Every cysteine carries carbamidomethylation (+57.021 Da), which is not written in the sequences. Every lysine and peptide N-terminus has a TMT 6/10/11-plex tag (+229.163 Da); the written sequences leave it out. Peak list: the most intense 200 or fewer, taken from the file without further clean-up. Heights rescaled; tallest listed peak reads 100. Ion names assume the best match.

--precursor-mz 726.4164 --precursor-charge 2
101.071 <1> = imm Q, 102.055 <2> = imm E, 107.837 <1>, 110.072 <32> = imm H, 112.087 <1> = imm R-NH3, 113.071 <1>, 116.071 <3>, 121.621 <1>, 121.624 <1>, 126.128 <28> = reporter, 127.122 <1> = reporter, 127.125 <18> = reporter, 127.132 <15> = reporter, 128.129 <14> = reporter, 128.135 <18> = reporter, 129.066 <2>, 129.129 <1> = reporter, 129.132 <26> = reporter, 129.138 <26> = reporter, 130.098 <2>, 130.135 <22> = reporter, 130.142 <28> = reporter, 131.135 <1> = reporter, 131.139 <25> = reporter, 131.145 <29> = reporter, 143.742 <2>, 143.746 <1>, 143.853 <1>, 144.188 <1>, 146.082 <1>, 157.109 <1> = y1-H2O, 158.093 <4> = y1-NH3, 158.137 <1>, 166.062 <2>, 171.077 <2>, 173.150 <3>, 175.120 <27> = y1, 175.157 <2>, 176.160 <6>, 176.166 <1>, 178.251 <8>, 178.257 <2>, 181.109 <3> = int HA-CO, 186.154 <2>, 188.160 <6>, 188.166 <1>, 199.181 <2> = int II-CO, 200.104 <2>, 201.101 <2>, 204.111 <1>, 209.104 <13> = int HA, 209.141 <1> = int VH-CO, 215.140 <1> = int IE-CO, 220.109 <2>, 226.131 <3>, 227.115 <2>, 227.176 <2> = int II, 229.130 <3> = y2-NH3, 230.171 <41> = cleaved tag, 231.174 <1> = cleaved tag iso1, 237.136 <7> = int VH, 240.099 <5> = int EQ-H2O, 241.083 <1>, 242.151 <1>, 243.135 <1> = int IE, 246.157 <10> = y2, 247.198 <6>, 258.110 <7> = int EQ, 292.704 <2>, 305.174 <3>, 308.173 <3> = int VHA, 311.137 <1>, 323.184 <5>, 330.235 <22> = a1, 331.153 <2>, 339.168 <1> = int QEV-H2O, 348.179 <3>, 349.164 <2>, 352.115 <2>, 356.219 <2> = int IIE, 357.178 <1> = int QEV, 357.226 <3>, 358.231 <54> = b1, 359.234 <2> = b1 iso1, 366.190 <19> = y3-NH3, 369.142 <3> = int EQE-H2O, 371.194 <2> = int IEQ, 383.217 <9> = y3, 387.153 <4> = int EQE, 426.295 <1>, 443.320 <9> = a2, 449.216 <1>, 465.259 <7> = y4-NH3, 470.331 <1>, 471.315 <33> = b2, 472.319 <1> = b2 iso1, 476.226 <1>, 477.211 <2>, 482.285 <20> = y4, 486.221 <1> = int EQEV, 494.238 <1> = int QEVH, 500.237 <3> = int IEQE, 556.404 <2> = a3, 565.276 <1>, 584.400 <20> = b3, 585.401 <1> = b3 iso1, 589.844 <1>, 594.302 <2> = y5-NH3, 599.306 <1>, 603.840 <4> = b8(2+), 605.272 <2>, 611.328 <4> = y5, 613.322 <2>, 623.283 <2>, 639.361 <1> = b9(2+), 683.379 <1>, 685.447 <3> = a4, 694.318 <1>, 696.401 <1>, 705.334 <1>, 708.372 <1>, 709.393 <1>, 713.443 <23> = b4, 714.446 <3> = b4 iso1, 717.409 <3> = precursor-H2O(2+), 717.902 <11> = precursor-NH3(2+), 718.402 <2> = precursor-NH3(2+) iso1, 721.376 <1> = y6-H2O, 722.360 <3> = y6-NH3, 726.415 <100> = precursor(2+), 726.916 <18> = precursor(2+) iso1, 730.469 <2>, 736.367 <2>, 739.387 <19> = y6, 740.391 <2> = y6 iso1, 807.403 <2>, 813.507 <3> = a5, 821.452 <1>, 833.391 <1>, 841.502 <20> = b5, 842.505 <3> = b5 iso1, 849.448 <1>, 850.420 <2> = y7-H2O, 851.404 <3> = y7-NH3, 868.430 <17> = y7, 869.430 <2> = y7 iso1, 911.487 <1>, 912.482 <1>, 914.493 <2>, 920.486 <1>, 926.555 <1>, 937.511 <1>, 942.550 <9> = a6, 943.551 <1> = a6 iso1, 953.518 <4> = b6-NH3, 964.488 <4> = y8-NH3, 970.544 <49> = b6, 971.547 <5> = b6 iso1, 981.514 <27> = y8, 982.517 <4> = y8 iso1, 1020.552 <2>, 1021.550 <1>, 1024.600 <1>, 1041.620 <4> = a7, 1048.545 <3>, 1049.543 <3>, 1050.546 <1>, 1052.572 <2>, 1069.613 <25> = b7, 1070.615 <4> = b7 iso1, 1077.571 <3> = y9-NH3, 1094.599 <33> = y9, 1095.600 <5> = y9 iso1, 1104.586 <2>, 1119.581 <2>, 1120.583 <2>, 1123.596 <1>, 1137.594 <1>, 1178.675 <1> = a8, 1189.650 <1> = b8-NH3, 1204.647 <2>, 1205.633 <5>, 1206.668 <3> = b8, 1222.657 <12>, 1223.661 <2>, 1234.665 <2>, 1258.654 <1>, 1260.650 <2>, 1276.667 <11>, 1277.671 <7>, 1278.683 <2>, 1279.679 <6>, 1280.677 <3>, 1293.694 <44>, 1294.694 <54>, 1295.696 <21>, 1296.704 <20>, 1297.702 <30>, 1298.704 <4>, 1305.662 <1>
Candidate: QIIEQEVHAR
Chance of being right: 99%
Modified residues: only the fixed ones | Elemental formula: C60[13C]4H107N18[15N]O19 | Mass error: +6.0 ppm | Explained intensity: 74% | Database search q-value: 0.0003 | Organism: Desulfitobacterium hafniense | Neutral mass: 1450.818 Da | Residues the ladder does not order: none

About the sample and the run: Organism of origin: Desulfitobacterium hafniense DCB-2. Sample details: strain: DCB-2; material: cells; extract: OFF-Gel peptide fraction; fraction: 05. For digestion, trypsin was used. The measurements used Orbitrap Fusion Lumos as the mass spectrometer and HCD for fragmentation.